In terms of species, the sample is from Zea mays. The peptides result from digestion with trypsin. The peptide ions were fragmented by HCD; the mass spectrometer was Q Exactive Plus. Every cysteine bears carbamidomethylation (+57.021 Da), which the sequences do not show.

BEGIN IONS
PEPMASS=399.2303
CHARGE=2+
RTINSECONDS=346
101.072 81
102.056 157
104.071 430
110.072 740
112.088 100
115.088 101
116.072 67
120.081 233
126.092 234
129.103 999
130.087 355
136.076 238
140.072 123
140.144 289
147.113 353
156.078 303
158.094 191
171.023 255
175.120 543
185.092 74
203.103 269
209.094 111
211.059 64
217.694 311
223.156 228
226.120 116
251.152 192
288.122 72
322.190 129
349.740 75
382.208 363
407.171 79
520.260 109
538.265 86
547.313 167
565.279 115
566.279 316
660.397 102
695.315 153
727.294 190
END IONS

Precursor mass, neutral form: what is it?
796.446 Da, i.e. (m/z − 1.00728) × 2.

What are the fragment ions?
147.113: y1 +K
547.313: y5
660.397: y6 +I
251.152: b2 +HI
538.265: b5 +GET
129.103: y1-H2O
130.087: y1-NH3
322.190: y6-NH3++
223.156: a2
288.122: GET internal
102.056: imm(E)
110.072: imm(H)

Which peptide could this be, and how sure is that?
1) HIGETLK	high

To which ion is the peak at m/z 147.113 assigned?
The m/z 147.113 peak is y1, meaning the last residue (K), charge 1+.